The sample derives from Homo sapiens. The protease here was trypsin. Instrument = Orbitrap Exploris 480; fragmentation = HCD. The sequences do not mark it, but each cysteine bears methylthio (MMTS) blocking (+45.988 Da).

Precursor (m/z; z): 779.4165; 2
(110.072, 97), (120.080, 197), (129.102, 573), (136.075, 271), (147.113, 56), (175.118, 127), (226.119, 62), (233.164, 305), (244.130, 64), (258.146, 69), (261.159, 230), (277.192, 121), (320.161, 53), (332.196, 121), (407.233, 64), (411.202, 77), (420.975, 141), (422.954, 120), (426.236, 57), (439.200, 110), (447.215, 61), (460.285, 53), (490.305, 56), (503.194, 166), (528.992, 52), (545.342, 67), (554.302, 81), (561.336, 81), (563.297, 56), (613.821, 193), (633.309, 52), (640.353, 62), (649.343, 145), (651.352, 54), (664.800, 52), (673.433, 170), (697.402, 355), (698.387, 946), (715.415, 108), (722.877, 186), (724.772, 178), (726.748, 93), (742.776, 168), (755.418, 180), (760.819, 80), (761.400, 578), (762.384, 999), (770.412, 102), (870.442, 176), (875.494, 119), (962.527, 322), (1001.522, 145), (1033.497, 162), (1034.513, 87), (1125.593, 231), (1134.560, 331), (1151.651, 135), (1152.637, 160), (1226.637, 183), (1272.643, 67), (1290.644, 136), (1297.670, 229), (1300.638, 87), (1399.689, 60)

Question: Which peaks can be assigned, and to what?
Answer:
ion	m/z
y1	175.118
y5	545.342
y6	673.433
y8	875.494
y9	962.527
y10	1125.593
y10++	563.297
y11	1226.637
y11++	613.821
y12	1297.670
y12++	649.343
y13++	722.877
b2	261.159
b3	332.196
a2	233.164
precursor-H2O++	770.412
int. FAT	320.161
immonium F	120.080
immonium Y	136.075

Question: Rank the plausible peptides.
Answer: IFATYSSDKGLISR (prob. 0.99)

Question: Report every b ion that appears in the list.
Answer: b2 and b3.

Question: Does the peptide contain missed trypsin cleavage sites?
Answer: Missed cleavage count: 1; located after K9.

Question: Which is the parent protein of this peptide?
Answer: LINE-1 retrotransposable element ORF2 protein (O00370), residues 1039 to 1052.